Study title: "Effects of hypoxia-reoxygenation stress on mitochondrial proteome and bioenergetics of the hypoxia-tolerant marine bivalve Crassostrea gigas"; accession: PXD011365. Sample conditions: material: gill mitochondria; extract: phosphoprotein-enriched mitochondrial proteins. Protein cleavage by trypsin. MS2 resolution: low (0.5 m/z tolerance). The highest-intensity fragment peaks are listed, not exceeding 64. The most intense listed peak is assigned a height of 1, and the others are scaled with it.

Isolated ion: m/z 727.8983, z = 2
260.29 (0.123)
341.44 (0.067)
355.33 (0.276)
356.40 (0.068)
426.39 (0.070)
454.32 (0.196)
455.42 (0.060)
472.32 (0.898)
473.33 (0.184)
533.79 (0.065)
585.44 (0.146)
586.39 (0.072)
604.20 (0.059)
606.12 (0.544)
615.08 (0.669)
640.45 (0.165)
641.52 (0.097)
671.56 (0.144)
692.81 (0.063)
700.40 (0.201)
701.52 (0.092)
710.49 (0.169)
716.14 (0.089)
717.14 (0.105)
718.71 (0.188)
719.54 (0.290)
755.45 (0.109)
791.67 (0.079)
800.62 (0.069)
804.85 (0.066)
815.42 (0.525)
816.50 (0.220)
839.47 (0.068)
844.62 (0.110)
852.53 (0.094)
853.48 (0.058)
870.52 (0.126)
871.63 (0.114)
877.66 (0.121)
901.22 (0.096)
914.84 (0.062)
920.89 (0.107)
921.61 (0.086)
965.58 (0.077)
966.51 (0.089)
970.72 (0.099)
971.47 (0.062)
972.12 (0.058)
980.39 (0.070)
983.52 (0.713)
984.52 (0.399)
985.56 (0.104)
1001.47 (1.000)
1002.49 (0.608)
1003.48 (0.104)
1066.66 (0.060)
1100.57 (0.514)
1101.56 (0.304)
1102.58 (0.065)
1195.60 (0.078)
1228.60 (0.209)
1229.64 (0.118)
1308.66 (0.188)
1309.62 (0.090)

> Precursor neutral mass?
1453.782 Da = 2 × (m/z − 1.00728).

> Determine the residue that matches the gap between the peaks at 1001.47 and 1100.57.
The interval measures 99.10 and matches valine (V), residue mass 99.07.

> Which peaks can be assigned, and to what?
1001.47 is y(8); 472.32 is y(4); 983.52 is b(8); 615.08 is y(10)^2+; 1002.49 is y(8) 13C; 815.42 is y(7); 1100.57 is y(9); 984.52 is b(8) 13C; 1101.56 is y(9) 13C; 355.33 is b(3); 816.50 is y(7) 13C; 1228.60 is y(10); 700.40 is y(6); 454.32 is b(4); 718.71 is p-H2O^2+; 1308.66 is b(11); 473.33 is y(4) 13C; 640.45 is b(5); 585.44 is y(5); 671.56 is y(11)^2+; 870.52 is b(7); 260.29 is y(2); 1229.64 is y(10) 13C; 755.45 is b(6); 852.53 is b(7)-H2O; 701.52 is y(6) 13C; 1309.62 is b(11) 13C; 966.51 is b(8)-NH3; 1195.60 is b(10); 965.58 is b(8)-H2O; 586.39 is y(5) 13C; 426.39 is a(4); 356.40 is b(3) 13C; 455.42 is b(4) 13C

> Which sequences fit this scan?
* ILQVWDDLPDLK [0.99]